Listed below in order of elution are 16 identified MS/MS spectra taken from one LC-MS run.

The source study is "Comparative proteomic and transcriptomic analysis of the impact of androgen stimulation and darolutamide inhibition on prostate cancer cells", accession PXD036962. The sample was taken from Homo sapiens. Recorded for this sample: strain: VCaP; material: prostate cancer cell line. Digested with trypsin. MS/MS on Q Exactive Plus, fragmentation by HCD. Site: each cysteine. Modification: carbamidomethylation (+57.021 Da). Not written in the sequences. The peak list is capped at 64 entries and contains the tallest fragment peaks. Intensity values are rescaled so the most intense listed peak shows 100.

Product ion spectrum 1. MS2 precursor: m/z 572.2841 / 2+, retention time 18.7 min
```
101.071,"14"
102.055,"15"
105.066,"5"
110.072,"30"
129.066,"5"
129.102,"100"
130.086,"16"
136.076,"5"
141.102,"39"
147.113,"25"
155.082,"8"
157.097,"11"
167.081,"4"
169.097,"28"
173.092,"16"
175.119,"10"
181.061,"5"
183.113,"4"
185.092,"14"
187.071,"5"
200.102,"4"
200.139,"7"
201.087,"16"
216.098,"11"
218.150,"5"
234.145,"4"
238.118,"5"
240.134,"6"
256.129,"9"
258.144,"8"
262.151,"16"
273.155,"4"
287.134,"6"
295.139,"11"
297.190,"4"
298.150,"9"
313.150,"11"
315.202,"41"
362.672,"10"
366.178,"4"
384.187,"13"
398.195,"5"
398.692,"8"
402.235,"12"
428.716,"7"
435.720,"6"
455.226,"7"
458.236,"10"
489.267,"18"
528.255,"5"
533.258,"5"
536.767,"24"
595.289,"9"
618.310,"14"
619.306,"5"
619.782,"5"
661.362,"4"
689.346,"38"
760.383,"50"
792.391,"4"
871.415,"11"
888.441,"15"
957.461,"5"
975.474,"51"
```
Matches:
#1 APSQAAESSPAK (high, 99%)
Formula: C47H78N14O19 | Cleavages seen: 11 of 11 | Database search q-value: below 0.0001 | From protein: RalBP1-associated Eps domain-containing protein 2 (REPS2, Q8NFH8) | Measured neutral mass: 1142.554 Da
Ions assigned: immonium Q 101.071, immonium E 102.055, y1-H2O 129.102, y1-NH3 130.086, a2 141.102, y1 147.113, PS-CO internal 157.097, PS-H2O internal 167.081, b2 169.097, AE-CO internal 173.092, PS internal 185.092, QA internal 200.102, y2-H2O 200.139, AE internal 201.087, SQ internal 216.098, y2 218.150, b3-H2O 238.118, b3 256.129, SQA internal 287.134, PSQ-H2O internal 295.139, y3-H2O 297.190, PSQ internal 313.150, y3 315.202, b4-H2O 366.178, b4 384.187, y4 402.235, y9-H2O^2 435.720, b5 455.226, y5 489.267, y11-NH3^2 528.255, y11^2 536.767, y6 618.310, y7 689.346, y8 760.383, y9-NH3 871.415, y9 888.441, y10-H2O 957.461, y10 975.474

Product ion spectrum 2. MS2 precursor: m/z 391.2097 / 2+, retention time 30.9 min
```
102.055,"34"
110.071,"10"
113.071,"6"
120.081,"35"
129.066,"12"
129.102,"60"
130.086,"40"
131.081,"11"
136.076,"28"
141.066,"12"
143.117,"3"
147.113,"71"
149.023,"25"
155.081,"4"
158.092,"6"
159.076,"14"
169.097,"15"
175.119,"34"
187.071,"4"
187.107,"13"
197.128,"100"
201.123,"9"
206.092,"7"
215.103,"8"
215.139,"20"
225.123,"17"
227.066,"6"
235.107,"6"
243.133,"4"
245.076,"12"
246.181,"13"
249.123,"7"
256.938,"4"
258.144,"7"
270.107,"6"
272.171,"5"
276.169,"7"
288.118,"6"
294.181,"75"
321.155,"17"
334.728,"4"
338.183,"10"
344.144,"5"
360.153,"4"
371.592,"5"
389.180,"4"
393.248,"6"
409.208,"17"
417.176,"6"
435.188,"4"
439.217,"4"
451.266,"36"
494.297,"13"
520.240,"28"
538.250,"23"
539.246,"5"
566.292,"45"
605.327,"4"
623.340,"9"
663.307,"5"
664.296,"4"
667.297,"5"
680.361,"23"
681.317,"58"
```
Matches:
#1 TGETFVK (high, 99%)
Formula: C35H56N8O12 | Cleavages seen: 6 of 6 | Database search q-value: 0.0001 | From protein: Dedicator of cytokinesis protein 1 (DOCK1, Q14185) | Measured neutral mass: 780.405 Da
Ions assigned: immonium E 102.055, immonium F 120.081, y1-H2O 129.102, y1-NH3 130.086, a2 131.081, b2-H2O 141.066, y1 147.113, b2 159.076, y2 246.181, b3-H2O 270.107, b3 288.118, y3 393.248, GETF internal 435.188, y4 494.297, y5-H2O 605.327, y5 623.340, y6 680.361

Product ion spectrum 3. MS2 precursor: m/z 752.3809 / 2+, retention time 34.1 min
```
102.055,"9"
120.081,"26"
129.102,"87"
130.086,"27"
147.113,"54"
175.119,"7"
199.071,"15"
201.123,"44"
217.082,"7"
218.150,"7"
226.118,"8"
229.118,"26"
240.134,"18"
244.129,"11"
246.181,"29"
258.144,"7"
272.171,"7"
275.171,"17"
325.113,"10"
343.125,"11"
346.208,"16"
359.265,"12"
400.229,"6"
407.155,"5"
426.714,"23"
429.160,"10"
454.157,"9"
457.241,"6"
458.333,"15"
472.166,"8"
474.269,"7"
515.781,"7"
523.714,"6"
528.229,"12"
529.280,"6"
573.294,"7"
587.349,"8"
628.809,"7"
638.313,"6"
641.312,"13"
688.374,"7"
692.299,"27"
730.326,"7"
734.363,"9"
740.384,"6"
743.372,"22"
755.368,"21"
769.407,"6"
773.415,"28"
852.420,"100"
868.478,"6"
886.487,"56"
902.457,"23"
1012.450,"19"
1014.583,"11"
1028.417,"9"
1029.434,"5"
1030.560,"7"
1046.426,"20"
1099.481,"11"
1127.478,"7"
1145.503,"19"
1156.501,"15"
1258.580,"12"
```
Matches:
#1 ESGSEKPSEDVLVK (high, 99%)
Formula: C63H106N16O26 | Cleavages seen: 7 of 13 | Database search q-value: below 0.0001 | From protein: A-kinase anchor protein 17A (AKAP17A, Q02040) | Measured neutral mass: 1502.747 Da
Ions assigned: a1 102.055, y1-H2O 129.102, y1-NH3 130.086, y1 147.113, b2-H2O 199.071, b2 217.082, y2 246.181, b4-H2O 343.125, y3 359.265, PSED internal 429.160, y4 458.333, b5-H2O 472.166, b10^2 523.714, PSEDV internal 528.229, PSEDVL internal 641.312, precursor-H2O^2 743.372, y8-H2O 868.478, y8 886.487, y9 1014.583, b10-H2O 1028.417, b10 1046.426, b11-H2O 1127.478, b11 1145.503, b12 1258.580
Probably mixed in: SDFGSCPPEEQPR, charge 2, m/z 753.32; its peaks: y1 175.119, y2 272.171, y3 400.229, b4 407.155, y6 755.368, y7 852.420, y8 1012.450, y9 1099.481, y10 1156.501

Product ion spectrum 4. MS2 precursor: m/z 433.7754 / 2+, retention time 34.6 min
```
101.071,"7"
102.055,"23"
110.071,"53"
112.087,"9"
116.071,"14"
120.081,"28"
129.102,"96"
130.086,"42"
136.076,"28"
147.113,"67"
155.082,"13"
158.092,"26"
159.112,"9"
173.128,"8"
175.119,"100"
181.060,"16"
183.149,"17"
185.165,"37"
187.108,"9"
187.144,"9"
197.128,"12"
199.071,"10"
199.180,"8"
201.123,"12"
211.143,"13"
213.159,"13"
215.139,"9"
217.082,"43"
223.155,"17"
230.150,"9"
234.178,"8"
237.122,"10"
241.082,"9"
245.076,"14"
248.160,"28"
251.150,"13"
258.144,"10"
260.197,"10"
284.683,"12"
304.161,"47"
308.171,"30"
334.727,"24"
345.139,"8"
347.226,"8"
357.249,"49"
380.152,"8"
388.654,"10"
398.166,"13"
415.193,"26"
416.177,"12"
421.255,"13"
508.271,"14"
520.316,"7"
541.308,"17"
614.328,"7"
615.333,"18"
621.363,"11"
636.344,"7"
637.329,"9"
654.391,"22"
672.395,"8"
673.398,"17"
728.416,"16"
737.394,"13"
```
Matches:
#1 VLIGHISK (fairly high, 95%)
Formula: C40H71N11O10 | Cleavages seen: 4 of 7 | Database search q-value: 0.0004 | From protein: General transcription factor 3C polypeptide 4 (GTF3C4, Q9UKN8) | Measured neutral mass: 865.536 Da
Ions assigned: immonium H 110.071, y1-H2O 129.102, y1-NH3 130.086, y1 147.113, a2 185.165, b2 213.159, IGH internal 308.171, y3 347.226, LIGH internal 421.255, y5 541.308, y6 654.391

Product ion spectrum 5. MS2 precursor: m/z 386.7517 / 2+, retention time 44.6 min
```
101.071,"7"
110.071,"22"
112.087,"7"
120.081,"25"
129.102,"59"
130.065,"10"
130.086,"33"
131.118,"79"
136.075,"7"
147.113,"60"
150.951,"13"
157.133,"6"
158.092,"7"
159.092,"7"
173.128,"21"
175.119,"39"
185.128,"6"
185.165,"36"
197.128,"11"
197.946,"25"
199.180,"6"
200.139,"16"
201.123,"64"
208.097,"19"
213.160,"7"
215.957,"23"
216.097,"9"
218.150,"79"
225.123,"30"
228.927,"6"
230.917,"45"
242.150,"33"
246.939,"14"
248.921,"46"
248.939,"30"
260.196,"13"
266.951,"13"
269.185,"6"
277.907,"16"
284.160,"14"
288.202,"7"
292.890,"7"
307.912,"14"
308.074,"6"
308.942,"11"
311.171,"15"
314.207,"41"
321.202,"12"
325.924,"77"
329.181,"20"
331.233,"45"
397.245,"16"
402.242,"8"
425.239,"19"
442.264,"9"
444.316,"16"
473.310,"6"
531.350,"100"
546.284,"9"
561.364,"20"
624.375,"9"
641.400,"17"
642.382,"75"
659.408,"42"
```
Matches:
#1 LQSLLAK (fairly high, 90%)
Formula: C35H65N9O10 | Cleavages seen: 6 of 6 | Measured neutral mass: 771.489 Da
Ions assigned: immonium Q 101.071, y1-H2O 129.102, y1-NH3 130.086, y1 147.113, LA-CO internal 157.133, LA internal 185.128, y2-H2O 200.139, y2-NH3 201.123, QS internal 216.097, y2 218.150, b2-NH3 225.123, b2 242.150, b3-H2O 311.171, y3-NH3 314.207, y6-H2O^2 321.202, b3 329.181, y3 331.233, b4-NH3 425.239, b4 442.264, y4 444.316, y5 531.350, y6-H2O 641.400, y6-NH3 642.382, y6 659.408

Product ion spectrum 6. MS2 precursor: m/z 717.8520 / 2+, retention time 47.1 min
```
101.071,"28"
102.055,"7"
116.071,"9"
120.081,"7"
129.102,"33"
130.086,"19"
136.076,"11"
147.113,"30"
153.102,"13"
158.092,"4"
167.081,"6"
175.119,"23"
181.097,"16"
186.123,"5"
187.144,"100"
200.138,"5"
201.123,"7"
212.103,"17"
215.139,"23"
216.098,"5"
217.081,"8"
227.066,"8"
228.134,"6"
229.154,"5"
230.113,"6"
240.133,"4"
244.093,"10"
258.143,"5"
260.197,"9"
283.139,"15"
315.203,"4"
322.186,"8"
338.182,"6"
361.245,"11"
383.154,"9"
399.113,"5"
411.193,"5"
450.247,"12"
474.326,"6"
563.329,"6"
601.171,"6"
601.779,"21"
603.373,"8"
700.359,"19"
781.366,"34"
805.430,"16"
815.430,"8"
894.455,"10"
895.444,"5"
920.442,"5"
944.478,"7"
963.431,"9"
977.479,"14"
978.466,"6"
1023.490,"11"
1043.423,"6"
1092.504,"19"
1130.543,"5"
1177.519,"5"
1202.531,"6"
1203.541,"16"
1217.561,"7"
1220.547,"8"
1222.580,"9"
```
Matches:
#1 TIQDGDSDELTIK (high, 99%)
Formula: C59H99N15O26 | Cleavages seen: 9 of 12 | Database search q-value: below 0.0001 | From protein: Lysine-specific demethylase 3A (KDM3A, Q9Y4C1) | Measured neutral mass: 1433.689 Da
Ions assigned: immonium Q 101.071, immonium E 102.055, y1-H2O 129.102, y1-NH3 130.086, y1 147.113, a2 187.144, b2 215.139, QD-CO internal 216.098, QD internal 244.093, y2 260.197, a3 315.203, y3 361.245, y4 474.326, y11-H2O^2 601.779, y5 603.373, y7 805.430, y9 977.479, y10 1092.504, y11-NH3 1203.541

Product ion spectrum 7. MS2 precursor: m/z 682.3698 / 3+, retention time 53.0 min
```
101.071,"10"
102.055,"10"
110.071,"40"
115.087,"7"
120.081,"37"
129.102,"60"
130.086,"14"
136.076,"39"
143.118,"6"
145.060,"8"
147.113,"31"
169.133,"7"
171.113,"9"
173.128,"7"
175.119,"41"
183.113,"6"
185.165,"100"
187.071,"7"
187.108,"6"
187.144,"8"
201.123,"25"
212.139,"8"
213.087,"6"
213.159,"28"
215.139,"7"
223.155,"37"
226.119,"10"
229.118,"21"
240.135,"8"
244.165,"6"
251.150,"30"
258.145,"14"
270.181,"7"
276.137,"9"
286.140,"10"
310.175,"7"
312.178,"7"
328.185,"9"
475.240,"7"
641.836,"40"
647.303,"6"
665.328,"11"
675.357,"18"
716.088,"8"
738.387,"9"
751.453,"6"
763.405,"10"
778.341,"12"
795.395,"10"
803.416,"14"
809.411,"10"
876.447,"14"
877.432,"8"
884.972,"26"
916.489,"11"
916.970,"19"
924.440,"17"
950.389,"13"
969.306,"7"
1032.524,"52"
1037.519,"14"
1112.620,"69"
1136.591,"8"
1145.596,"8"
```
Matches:
#1 LVGSVDSM(ox)KPVLQSLYHR (high, 99%)
Formula: C90H149N25O27S | Cleavages seen: 8 of 17 | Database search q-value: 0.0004 | From protein: Brefeldin A-inhibited guanine nucleotide-exchange protein 3 (ARFGEF3, Q5TH69) | Measured neutral mass: 2044.088 Da
Ions assigned: immonium Q 101.071, immonium H 110.071, immonium Y 136.076, y1 175.119, a2 185.165, b2 213.159, b3 270.181, y2 312.178, y3 475.240, y5 675.357, y6 803.416, y16-CH4SO^2 884.972, y16^2 916.970, y9 1112.620

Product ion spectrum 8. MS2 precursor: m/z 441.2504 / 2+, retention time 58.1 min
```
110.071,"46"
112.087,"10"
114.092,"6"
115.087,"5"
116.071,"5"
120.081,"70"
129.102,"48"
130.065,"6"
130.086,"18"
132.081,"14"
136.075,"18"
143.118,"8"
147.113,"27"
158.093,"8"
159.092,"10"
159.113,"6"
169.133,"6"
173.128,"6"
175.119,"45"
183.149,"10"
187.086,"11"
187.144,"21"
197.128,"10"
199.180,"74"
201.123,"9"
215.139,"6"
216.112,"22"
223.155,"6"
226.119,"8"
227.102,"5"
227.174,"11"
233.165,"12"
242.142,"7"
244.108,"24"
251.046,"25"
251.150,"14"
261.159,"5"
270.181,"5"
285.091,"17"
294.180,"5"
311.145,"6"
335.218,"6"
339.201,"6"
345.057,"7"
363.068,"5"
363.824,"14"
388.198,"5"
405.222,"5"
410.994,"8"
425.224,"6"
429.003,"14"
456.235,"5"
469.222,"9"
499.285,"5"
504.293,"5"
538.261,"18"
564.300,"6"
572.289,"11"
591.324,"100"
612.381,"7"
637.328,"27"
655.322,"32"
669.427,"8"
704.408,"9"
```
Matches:
#1 LISVFM(ox)R (fairly high, 85%)
#2 something unlisted (very low, 15%)
Formula: C40H68N10O10S | Cleavages seen: 3 of 6 | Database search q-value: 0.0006 | From protein: Transformation/transcription domain-associated protein (TRRAP, Q9Y4A5) | Measured neutral mass: 880.486 Da
Ions assigned: immonium R-NH3 112.087, immonium F 120.081, y1-NH3 158.093, y1 175.119, a2 199.180, b2 227.174, y3-CH4SO 405.222, y3 469.222, y4-CH4SO 504.293, y5-CH4SO 591.324, y5 655.322, y6-CH4SO 704.408

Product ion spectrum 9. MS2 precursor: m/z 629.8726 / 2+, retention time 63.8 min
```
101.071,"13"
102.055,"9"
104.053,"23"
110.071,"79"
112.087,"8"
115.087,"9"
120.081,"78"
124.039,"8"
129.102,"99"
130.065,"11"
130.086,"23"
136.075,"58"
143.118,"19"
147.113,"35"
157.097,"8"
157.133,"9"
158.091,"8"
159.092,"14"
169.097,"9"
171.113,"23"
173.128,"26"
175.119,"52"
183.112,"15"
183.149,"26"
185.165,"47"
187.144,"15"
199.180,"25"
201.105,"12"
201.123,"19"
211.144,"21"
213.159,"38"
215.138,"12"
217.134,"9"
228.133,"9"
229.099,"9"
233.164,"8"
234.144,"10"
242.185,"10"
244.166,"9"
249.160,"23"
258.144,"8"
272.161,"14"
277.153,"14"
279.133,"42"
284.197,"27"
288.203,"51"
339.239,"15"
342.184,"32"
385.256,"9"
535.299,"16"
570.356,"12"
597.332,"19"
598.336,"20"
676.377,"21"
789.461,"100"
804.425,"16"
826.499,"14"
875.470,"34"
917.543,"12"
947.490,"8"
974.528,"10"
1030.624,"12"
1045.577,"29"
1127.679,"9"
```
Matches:
#1 LVAVAQSGFPLR selected as M+1 (fairly high, 85%)
#2 MPLKPIFLSGR (very low, 10%)
Formula: C58H96N16O15 | Cleavages seen: 7 of 11 | Measured neutral mass: 1257.731 Da (M+1 peak)
Ions assigned, assuming the first: immonium Q 101.071, immonium R-NH3 112.087, immonium F 120.081, y1-NH3 158.091, y1 175.119, a2 185.165, b2 213.159, b3 284.197, y2 288.203, y3 385.256, y6 676.377, y8 875.470, y10 1045.577

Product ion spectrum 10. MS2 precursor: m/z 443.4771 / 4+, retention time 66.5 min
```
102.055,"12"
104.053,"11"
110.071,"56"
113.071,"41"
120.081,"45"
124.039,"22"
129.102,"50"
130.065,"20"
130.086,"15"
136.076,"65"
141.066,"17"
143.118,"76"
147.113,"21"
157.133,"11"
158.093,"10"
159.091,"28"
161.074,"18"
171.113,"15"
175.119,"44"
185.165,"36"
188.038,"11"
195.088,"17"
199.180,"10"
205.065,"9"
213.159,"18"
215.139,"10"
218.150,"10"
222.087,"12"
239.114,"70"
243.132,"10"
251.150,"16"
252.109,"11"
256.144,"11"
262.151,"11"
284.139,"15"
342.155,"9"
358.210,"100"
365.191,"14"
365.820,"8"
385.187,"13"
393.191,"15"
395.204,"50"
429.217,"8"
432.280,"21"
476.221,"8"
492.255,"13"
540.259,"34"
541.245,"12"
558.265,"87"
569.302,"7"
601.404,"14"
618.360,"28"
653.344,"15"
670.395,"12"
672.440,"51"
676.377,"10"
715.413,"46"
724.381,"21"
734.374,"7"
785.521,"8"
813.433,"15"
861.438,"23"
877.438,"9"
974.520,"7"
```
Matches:
#1 VGM(ox)EINHLHALFMSR (high, 99%)
Formula: C77H123N23O21S2 | Cleavages seen: 9 of 14 | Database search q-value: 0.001 | From protein: SEC23-interacting protein (SEC23IP, Q9Y6Y8) | Measured neutral mass: 1769.879 Da
Ions assigned: immonium E 102.055, immonium M 104.053, immonium H 110.071, immonium F 120.081, a2 129.102, y1-NH3 158.093, y1 175.119, y2 262.151, INH internal 365.191, y3 393.191, y4 540.259, y5 653.344, y6 724.381, y12^2 734.374, y7 861.438, y8 974.520

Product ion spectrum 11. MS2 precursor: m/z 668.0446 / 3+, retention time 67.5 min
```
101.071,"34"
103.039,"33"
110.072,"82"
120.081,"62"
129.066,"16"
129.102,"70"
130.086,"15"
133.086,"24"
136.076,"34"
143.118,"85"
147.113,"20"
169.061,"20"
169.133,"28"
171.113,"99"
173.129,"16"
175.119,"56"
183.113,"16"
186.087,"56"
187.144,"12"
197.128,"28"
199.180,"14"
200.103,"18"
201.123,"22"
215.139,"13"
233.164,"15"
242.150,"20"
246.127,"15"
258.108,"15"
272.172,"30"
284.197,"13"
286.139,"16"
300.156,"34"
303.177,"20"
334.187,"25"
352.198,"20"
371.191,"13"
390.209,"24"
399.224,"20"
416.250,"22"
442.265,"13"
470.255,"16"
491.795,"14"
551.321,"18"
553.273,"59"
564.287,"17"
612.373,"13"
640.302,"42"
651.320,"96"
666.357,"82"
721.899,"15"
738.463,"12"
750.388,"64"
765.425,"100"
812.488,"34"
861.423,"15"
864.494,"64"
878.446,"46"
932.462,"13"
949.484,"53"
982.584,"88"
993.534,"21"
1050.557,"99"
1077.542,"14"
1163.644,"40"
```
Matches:
#1 LKQEISLLQAQVSNFQR (high, 99%)
Formula: C88H148N26O27 | Cleavages seen: 10 of 16 | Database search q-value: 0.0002 | From protein: Endosome-associated-trafficking regulator 1 (ENTR1, Q96C92) | Measured neutral mass: 2001.112 Da
Ions assigned: immonium Q 101.071, immonium F 120.081, y1 175.119, y2 303.177, QEI internal 371.191, SLLQ internal 442.265, y4 564.287, b5 612.373, y5 651.320, y6 750.388, b7 812.488, y7-NH3 861.423, y7 878.446, y8-NH3 932.462, y8 949.484, y9 1077.542

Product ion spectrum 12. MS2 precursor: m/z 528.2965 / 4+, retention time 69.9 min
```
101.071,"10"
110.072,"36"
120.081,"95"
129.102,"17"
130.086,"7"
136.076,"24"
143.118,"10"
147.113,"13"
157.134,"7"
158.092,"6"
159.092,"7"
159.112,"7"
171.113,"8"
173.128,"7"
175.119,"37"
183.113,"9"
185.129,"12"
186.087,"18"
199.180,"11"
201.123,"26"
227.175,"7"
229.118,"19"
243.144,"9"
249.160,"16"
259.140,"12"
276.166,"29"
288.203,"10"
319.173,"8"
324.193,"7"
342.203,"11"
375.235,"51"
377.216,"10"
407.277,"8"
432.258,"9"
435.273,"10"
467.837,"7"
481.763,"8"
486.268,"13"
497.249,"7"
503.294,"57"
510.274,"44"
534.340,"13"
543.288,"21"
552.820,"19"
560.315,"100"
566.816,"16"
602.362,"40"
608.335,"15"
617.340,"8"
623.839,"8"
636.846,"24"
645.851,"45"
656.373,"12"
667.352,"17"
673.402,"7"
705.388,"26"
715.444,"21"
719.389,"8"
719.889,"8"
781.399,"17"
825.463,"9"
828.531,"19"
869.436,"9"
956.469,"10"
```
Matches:
#1 LALHVYQHGLTGFLGQVTR (high, 99%)
Formula: C97H152N28O25 | Cleavages seen: 15 of 18 | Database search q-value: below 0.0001 | From protein: Bcl-2 homologous antagonist/killer (BAK1, Q16611) | Measured neutral mass: 2109.157 Da
Ions assigned: immonium Q 101.071, immonium H 110.072, immonium F 120.081, immonium Y 136.076, GL-CO internal 143.118, a2 157.134, y1-NH3 158.092, GL internal 171.113, VT-CO internal 173.128, y1 175.119, VT-H2O internal 183.113, b2 185.129, GQ internal 186.087, VT internal 201.123, y4-H2O^2 243.144, y2-NH3 259.140, y2 276.166, y3 375.235, a4 407.277, b4 435.273, b8^2 481.763, y4-NH3 486.268, y4 503.294, b9^2 510.274, b5 534.340, y5-NH3 543.288, y5 560.315, b10^2 566.816, b11-H2O^2 608.335, b11^2 617.340, b12-H2O^2 636.846, b12^2 645.851, y6-NH3 656.373, y6 673.402, b13^2 719.389, b13^2+i 719.889, b7 825.463

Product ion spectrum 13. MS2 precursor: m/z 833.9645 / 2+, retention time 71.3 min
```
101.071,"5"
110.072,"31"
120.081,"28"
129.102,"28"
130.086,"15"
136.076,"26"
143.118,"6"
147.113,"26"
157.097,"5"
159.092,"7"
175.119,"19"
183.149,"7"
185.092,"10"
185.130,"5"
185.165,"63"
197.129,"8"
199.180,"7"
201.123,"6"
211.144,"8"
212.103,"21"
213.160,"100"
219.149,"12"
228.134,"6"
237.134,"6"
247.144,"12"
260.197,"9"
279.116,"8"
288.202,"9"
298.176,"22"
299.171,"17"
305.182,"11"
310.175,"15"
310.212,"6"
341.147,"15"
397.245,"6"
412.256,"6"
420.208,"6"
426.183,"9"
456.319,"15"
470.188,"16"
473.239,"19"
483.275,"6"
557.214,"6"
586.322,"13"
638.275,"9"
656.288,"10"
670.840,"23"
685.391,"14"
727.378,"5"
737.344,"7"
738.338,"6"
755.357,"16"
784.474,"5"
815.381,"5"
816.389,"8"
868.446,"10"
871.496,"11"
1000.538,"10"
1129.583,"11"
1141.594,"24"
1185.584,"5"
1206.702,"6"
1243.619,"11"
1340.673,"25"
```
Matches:
#1 IVIPNEESVVIYYK selected as M+1 (fairly high, 90%)
Formula: C79H124N16O23 | Cleavages seen: 11 of 13 | Measured neutral mass: 1665.914 Da (M+1 peak)
Ions assigned: y1-H2O 129.102, y1-NH3 130.086, immonium Y 136.076, y1 147.113, IP-CO internal 183.149, a2 185.165, IP internal 211.144, PN internal 212.103, b2 213.160, y2 310.175, VIP internal 310.212, PNE internal 341.147, PNEE internal 470.188, y3 473.239, y4 586.322, PNEESV internal 656.288, y11^2 670.840, y5 685.391, y12^2 727.378, y7 871.496, y8 1000.538, y9 1129.583, y10 1243.619, y11 1340.673

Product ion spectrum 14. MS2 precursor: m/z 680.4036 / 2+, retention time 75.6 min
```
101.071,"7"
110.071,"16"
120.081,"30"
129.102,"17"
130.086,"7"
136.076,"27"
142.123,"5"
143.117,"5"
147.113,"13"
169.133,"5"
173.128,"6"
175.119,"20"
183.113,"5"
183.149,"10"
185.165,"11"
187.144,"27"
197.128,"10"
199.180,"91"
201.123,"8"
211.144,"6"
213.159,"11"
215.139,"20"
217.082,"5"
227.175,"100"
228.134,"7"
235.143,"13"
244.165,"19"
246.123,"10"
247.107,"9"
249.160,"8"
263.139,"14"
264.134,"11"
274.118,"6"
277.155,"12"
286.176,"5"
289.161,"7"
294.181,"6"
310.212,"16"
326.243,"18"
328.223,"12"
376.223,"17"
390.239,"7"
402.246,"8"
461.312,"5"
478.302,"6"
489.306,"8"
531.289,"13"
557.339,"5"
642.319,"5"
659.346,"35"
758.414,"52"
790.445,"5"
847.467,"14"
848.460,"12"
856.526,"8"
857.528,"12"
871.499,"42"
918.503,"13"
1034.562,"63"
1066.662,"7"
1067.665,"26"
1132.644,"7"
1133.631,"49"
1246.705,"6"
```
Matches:
#1 ILVYLVQEINR (high, 99%)
Formula: C63H106N16O17 | Cleavages seen: 10 of 10 | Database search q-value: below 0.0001 | From protein: V-type proton ATPase 116 kDa subunit a 2 (ATP6V0A2, Q9Y487) | Measured neutral mass: 1358.793 Da
Ions assigned: immonium Q 101.071, immonium Y 136.076, y1 175.119, LV-CO internal 185.165, a2 199.180, LV internal 213.159, b2 227.175, VQ internal 228.134, VY-CO internal 235.143, YL-CO internal 249.160, VY internal 263.139, YL internal 277.155, y2 289.161, b3 326.243, LVY internal 376.223, y3 402.246, a4 461.312, b4 489.306, y4 531.289, y5-NH3 642.319, y5 659.346, y6 758.414, y7 871.499, y8 1034.562, y9 1133.631, y10 1246.705

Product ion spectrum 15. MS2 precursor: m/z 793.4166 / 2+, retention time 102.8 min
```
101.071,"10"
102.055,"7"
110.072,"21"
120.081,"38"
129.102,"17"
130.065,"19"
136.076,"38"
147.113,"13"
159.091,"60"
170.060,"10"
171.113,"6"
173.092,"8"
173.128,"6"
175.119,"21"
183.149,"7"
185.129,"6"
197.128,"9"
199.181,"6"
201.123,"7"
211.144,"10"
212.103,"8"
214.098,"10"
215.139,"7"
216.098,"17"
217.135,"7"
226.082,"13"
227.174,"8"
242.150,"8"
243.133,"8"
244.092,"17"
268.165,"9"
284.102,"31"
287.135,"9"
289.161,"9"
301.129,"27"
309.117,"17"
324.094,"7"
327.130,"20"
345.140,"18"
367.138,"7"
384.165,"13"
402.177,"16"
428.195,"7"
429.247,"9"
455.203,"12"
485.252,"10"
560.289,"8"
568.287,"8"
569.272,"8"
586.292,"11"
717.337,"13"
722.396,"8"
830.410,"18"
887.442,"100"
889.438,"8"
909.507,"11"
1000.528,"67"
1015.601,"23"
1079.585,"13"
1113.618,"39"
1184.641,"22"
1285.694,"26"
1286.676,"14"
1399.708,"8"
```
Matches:
#1 WNTALIGLMTYFR (high, 99%)
Formula: C75H112N18O18S | Cleavages seen: 10 of 12 | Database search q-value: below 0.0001 | From protein: Pre-mRNA-processing-splicing factor 8 (PRPF8, Q6P2Q9) | Measured neutral mass: 1584.819 Da
Ions assigned: immonium F 120.081, immonium Y 136.076, immonium W 159.091, IG internal 171.113, TA internal 173.092, y1 175.119, AL internal 185.129, LI-CO internal 199.181, NT internal 216.098, LI internal 227.174, b2-NH3 284.102, NTA internal 287.135, b2 301.129, b3-H2O 384.165, b3 402.177, b4-H2O 455.203, y3 485.252, b5-H2O 568.287, b5-NH3 569.272, b5 586.292, y5 717.337, y6 830.410, y7 887.442, b9 1000.528, y9 1113.618, y10 1184.641, y11 1285.694

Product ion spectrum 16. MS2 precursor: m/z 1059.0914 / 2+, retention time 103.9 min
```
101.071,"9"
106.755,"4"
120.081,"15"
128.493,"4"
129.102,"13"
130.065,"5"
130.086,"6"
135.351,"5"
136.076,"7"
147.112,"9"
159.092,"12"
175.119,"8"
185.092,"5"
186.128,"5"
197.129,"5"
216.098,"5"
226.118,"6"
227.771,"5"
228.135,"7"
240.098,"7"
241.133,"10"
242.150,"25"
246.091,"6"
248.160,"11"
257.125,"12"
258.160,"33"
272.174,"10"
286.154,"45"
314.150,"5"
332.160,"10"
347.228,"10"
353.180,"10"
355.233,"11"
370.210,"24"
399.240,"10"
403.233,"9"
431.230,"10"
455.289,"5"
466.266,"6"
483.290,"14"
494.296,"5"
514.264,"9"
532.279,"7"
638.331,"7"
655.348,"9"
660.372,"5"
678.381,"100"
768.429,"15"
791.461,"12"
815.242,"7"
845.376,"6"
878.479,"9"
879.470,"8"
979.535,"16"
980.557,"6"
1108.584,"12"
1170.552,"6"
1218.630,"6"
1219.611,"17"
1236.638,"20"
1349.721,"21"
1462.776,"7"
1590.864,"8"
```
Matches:
#1 WVLQQLIQETSLPSFVTK (high, 99%)
Formula: C99H157N23O28 | Cleavages seen: 14 of 17 | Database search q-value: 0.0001 | From protein: Protein prenyltransferase alpha subunit repeat-containing protein 1 (PTAR1, Q7Z6K3) | Measured neutral mass: 2116.168 Da
Ions assigned: immonium Q 101.071, immonium F 120.081, y1-H2O 129.102, y1-NH3 130.086, y1 147.112, immonium W 159.092, PS internal 185.092, LQ internal 242.150, y2 248.160, QQ internal 257.125, a2 258.160, b2 286.154, PSF-H2O internal 314.150, PSF internal 332.160, y3 347.228, QLI internal 355.233, LQQ internal 370.210, b3 399.240, PSFV internal 431.230, LQQL internal 483.290, y4 494.296, b5-NH3 638.331, b5 655.348, y6-H2O 660.372, y6 678.381, b6 768.429, y7 791.461, y9 979.535, y10 1108.584, y11-H2O 1218.630, y11-NH3 1219.611, y11 1236.638, y12 1349.721, y14 1590.864